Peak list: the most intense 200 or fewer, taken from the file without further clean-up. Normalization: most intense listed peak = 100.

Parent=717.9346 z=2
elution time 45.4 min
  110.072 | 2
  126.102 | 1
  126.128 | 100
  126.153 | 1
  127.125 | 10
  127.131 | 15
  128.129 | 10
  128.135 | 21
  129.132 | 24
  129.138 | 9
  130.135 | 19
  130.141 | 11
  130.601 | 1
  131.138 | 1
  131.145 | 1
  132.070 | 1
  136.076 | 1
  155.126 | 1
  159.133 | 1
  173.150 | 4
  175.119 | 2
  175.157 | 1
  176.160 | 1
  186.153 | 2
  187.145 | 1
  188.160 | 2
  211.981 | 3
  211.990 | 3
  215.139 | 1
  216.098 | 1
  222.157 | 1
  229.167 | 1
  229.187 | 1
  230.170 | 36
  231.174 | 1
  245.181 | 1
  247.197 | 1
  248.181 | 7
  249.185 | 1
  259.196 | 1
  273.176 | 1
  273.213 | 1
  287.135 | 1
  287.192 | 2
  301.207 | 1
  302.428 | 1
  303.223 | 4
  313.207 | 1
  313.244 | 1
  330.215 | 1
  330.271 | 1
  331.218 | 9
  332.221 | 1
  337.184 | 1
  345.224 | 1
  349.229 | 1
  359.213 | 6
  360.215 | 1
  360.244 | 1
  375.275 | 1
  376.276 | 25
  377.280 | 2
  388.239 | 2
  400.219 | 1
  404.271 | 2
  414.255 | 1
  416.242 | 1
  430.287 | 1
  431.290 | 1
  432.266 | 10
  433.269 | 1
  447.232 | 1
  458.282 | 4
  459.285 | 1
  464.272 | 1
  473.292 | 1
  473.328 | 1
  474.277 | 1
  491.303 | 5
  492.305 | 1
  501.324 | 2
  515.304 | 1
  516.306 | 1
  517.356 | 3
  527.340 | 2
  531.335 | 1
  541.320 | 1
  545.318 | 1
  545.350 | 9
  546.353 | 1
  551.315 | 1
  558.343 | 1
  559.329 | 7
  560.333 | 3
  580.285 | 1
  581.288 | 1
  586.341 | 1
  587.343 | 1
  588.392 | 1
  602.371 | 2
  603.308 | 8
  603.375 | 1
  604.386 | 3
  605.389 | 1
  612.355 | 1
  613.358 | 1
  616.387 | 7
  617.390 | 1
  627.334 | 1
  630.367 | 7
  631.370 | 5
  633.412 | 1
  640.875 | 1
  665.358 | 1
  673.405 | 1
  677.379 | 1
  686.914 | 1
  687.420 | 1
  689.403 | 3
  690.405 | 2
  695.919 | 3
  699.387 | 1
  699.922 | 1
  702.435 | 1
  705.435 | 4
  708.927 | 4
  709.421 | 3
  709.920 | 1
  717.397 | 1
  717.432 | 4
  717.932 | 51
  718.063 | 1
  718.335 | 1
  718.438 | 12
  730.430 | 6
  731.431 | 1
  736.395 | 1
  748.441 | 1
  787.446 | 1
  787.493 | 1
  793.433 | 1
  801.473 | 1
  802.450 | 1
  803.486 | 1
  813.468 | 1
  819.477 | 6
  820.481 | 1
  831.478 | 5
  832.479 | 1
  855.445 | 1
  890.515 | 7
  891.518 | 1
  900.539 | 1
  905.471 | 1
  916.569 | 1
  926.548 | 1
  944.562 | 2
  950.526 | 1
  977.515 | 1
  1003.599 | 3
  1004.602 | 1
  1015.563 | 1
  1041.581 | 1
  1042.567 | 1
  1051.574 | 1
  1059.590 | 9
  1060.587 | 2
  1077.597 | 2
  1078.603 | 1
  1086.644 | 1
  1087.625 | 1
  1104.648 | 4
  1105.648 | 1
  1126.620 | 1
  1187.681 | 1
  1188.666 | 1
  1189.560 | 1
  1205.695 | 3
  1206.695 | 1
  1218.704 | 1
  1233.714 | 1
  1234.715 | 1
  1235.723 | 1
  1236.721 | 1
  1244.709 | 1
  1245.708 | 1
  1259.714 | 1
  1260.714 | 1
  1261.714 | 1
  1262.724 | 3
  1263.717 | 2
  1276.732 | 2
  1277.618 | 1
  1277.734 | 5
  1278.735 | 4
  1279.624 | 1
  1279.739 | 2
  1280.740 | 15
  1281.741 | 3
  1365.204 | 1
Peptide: [TMT6plex]-TTLANTLDK[TMT6plex]
How sure: 0.99
Precursor mass error: +3.6 ppm
Intensity explained: 72%
Bond coverage: 8 of 8
Protein: Thioredoxin 1 (trxA, P12243)
Observed mass: 1433.855 Da
What each peak is: 126.13 reporter ion, 127.13 reporter ion, 127.13 reporter ion, 128.13 reporter ion, 128.14 reporter ion, 129.13 reporter ion, 129.14 reporter ion, 130.14 reporter ion, 130.14 reporter ion, 131.14 reporter ion, 131.15 reporter ion, 187.15 int TL-CO, 215.14 int TL, 216.10 int NT, 230.17 cleaved tag, 231.17 cleaved tag M+1, 287.14 int ANT, 303.22 a1, 331.22 b1, 332.22 b1 M+1, 376.28 y1, 377.28 y1 M+1, 400.22 int TLAN, 404.27 a2, 414.26 b2-H2O, 432.27 b2, 433.27 b2 M+1, 473.29 y2-H2O, 474.28 y2-NH3, 491.30 y2, 492.31 y2 M+1, 517.36 a3, 527.34 b3-H2O, 545.35 b3, 546.35 b3 M+1, 588.39 a4, 604.39 y3, 605.39 y3 M+1, 616.39 b4, 617.39 b4 M+1, 687.42 y4-H2O, 702.44 a5, 705.44 y4, 708.93 p-H2O++, 717.93 p++, 718.44 p++ M+1, 730.43 b5, 731.43 b5 M+1, 801.47 y5-H2O, 802.45 y5-NH3, 803.49 a6, 813.47 b6-H2O, 819.48 y5, 820.48 y5 M+1, 831.48 b6, 832.48 b6 M+1, 890.52 y6, 891.52 y6 M+1, 916.57 a7, 926.55 b7-H2O, 944.56 b7, 1003.60 y7, 1004.60 y7 M+1, 1041.58 b8-H2O, 1042.57 b8-NH3, 1059.59 b8, 1060.59 b8 M+1, 1086.64 y8-H2O, 1087.63 y8-NH3, 1104.65 y8, 1105.65 y8 M+1

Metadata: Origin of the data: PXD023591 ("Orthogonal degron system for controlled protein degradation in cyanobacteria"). Sample organism: Synechococcus elongatus PCC 7942 = FACHB-805. Conditions of this sample: strain: PCC 7942; method: TMT labelling, nanoLC-MS/MS Q Exactive HF-X, HCD DDA; mixed conditions: uninduced, 2 h induced, 4 h induced degron system (3 replicates each). The peptides result from digestion with trypsin.